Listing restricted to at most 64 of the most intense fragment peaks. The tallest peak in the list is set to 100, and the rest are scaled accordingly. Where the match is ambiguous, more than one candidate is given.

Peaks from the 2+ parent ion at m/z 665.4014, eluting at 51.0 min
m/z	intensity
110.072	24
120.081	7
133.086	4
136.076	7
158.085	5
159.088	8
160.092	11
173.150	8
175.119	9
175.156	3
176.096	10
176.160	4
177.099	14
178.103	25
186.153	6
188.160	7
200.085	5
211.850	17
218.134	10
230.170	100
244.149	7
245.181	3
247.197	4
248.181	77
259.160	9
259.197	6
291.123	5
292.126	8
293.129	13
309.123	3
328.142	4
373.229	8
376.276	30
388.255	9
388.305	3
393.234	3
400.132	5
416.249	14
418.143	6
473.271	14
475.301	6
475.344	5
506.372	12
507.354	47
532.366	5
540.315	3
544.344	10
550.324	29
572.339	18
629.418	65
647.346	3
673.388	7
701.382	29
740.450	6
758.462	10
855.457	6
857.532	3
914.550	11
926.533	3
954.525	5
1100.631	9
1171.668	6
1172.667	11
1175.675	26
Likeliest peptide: (tmt)-WGVEPGVK(tmt) - very high, 99%
Modifications: a TMT 6/10/11-plex tag on the N-terminus and a TMT 6/10/11-plex tag on K8 | Formula: C57[13C]8H102N12[15N]2O15 | Monoisotopic mass: 1328.7858 Da | Share of listed intensity explained: 41% | Bonds covered: 7 of 7 | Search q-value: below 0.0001 | Protein match: Large ribosomal subunit protein uL4 (rplD, Q31L08) | Protein's organism: Synechococcus elongatus | Order not fixed by the main ion series: none
Labelled peaks: 230.17 tag ion, 376.28 y1, 388.26 a1, 416.25 b1, 473.27 b2, 475.34 y2, 532.37 y3, 544.34 a3, 572.34 b3, 629.42 y4, 673.39 a4, 701.38 b4, 740.45 y5-18, 758.46 y5, 855.46 b6, 857.53 y6, 914.55 y7, 926.53 a7, 954.53 b7

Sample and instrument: Sampled organism(s): Synechococcus elongatus PCC 7942 = FACHB-805. Proteolysis: trypsin.